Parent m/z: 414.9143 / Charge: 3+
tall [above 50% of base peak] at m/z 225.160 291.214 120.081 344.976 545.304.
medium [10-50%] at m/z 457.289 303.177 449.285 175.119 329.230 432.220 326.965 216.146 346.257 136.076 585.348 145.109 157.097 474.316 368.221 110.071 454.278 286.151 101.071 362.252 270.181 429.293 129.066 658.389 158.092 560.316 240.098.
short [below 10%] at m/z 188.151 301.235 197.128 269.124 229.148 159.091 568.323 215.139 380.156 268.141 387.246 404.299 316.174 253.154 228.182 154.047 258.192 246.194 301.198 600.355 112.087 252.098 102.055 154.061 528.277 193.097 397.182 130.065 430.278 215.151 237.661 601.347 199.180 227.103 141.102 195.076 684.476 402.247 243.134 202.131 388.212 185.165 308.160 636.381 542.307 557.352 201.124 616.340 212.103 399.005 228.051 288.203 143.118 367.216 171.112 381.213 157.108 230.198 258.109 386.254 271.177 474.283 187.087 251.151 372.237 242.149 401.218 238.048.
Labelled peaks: y1+ +R 175.119 | y2+ +Q 303.177 | y3+ +E 432.220 | y4+ +L 545.304 | y5+ +L 658.389 | b1+ +(itraq4)-A 216.146 | b2+ +L 329.230 | b3+ +Q 457.289 | b4+ +Q 585.348 | y1-H2O+ 157.108 | y1-NH3+ 158.092 | y2-NH3+ 286.151 | y4-NH3+ 528.277 | b4-NH3+ 568.323 | a1+ 188.151 | a2+ 301.235 | a3+ 429.293 | a4+ 557.352 | imm(Q) 101.071 | imm(E) 102.055 | imm(R-NH3) 112.087 | whole tag 145.109
Potential peptides:
* (itraq4)-ALQQLLEQR: 0.99
Modified residues: an iTRAQ 4-plex tag on the N-terminus
Calculated monoisotopic mass: 1241.7214 Da
Intensity explained: 37%
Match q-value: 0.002
Protein match: Protein chibby homolog 2 (Cby2, Q32MG2)
Position in protein: 253-261
Neutral mass: 1241.721 Da
Order not fixed by the main ion series: none

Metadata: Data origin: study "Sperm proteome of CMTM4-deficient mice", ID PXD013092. The sample analysed here came from Mus musculus. Sample details: material: sperm; itraq mix: Cmtm4 knockout and wild type. The digestion used trypsin. Acquisition was done on Q Exactive.